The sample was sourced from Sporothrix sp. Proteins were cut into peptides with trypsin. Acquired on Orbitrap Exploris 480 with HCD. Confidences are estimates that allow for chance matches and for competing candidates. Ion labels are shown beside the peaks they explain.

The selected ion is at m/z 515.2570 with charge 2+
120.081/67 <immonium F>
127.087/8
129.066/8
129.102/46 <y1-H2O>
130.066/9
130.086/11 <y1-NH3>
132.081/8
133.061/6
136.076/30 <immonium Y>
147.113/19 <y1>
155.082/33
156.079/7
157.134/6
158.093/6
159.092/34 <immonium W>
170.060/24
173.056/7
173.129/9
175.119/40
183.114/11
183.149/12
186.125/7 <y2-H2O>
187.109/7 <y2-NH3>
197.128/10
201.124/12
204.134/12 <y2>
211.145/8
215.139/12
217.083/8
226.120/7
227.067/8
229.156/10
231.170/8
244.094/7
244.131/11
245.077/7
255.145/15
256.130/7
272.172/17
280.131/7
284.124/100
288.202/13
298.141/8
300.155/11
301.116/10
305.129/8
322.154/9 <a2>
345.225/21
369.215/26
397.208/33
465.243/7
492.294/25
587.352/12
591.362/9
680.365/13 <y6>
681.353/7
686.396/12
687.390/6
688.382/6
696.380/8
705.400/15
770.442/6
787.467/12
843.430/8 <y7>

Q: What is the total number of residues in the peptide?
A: The peptide has 8 residues.

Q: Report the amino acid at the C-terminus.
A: Lysine, i.e. K.

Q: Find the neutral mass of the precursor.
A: Applying (m/z − 1.00728) × 2 yields 1028.499 Da.

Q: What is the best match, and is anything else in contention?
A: WYFETVGK [confident, 98%]

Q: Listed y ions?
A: y1, y2, y6 and y7.

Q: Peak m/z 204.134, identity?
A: The signal at m/z 204.134 is annotated y2: the last 2 residues (GK), charge 1+.

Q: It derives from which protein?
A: Acetyl-coenzyme A synthetase (ACS2, A0ABP0BEI8, Sporothrix eucalyptigena), residues 403 to 410.